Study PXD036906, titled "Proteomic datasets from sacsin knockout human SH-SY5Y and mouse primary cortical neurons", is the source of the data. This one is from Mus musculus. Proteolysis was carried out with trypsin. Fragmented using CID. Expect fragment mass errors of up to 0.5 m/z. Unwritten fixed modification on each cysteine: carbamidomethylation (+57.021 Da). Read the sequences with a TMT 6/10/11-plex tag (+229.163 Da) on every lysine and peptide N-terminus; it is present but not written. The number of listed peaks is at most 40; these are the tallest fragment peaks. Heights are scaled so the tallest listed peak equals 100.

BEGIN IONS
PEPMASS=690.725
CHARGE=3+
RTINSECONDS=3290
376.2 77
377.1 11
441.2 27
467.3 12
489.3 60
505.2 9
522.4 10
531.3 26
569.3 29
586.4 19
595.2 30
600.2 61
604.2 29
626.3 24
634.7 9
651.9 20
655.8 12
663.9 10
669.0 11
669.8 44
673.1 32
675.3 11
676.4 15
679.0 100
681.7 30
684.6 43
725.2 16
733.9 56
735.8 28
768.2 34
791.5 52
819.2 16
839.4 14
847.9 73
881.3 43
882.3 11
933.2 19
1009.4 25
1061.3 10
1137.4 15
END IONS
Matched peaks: 376.2 [y1] | 377.1 [y1+i] | 441.2 [b6^2] | 467.3 [y6^2] | 489.3 [y2] | 505.2 [b7^2] | 531.3 [y7^2] | 569.3 [b8^2] | 595.2 [y8^2] | 600.2 [b3] | 604.2 [y3] | 626.3 [b9^2] | 651.9 [y9^2] | 684.6 [prec-H2O^3] | 733.9 [b11^2] | 735.8 [y11^2] | 768.2 [b5] | 791.5 [b12^2] | 819.2 [y5] | 847.9 [b13^2] | 881.3 [b6] | 882.3 [b6+i] | 933.2 [y6] | 1009.4 [b7] | 1061.3 [y7] | 1137.4 [b8]
Assignment: QELPALQQNQSDLK
Probability correct: 0.99
Elemental formula: C84[13C]8H154N22[15N]2O29 | Theoretical neutral mass: 2069.1523 Da | Intensity explained: 72% | Bonds covered: 9 of 13 | Order taken from the database: Q1-L3, P4-A5, Q10-S11